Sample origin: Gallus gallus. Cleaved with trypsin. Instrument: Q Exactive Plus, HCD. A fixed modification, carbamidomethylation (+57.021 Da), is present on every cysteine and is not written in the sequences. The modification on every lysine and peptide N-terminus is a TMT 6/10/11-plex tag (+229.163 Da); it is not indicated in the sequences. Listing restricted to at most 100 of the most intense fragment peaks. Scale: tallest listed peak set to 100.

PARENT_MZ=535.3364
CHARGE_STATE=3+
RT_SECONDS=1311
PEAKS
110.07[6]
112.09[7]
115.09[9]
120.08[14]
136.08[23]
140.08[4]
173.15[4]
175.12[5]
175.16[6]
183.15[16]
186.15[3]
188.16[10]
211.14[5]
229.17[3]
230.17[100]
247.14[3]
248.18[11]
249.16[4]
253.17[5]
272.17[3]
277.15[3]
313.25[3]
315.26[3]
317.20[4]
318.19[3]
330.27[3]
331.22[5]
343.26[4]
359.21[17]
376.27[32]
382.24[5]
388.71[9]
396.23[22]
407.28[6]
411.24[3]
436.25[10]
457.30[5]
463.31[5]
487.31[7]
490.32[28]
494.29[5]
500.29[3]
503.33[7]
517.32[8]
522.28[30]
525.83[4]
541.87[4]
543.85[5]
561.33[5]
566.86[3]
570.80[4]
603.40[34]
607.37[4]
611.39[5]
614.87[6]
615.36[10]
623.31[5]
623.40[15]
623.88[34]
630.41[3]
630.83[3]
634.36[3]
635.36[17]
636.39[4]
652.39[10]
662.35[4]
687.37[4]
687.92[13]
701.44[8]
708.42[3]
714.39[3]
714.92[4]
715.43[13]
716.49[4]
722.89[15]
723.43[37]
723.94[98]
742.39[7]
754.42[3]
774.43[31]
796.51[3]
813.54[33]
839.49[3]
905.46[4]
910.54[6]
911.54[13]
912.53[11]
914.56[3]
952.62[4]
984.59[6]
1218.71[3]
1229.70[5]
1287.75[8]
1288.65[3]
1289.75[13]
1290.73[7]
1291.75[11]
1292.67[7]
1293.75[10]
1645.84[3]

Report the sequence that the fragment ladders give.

Precursor m/z 535.3364 at 3+ works out to 1602.987 Da neutral mass.

With water plus a proton (19.018) as the starting point, the y ladder from the C-terminus reads:
y1 376.27: +357.25 = K(+229.16)
y2 490.32: +114.05 = N
y3 603.40: +113.08 = L/I
y4 716.49: +113.09 = L/I
y5 813.54: +97.05 = P
Delta (MH+ - last y): 790.45 = a gap of unknown composition

The b series is read from the N-terminus and starts from a proton (1.007):
b1 359.21: +358.20 = E with the terminal +229.16
b2 522.28: +163.07 = Y
b3 635.36: +113.08 = L/I

Between the cleavages of b 635.36 and y 813.54, by the precursor mass: 156.10 = R

The peptide EYIRPILNK is the match, with a theoretical mass of 1602.986 Da. The steps do not tell L from I, so the letters chosen there are not shown by the ladders.

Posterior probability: 0.99
Assigned peaks: {"y1": 376.27, "y2": 490.32, "y3": 603.40, "y4": 716.49, "y5": 813.54, "y5^2": 407.28, "y7^2": 541.87, "y8^2": 623.40, "b1": 359.21, "b2": 522.28, "b3": 635.36, "b4^2": 396.23, "b8^2": 614.87, "y5-17": 796.51, "y6-17": 952.62, "b4-17": 774.43, "b5-17^2": 436.25, "a1": 331.22, "a3": 607.37, "imm R-17": 112.09, "imm Y": 136.08, "intact tag": 230.17}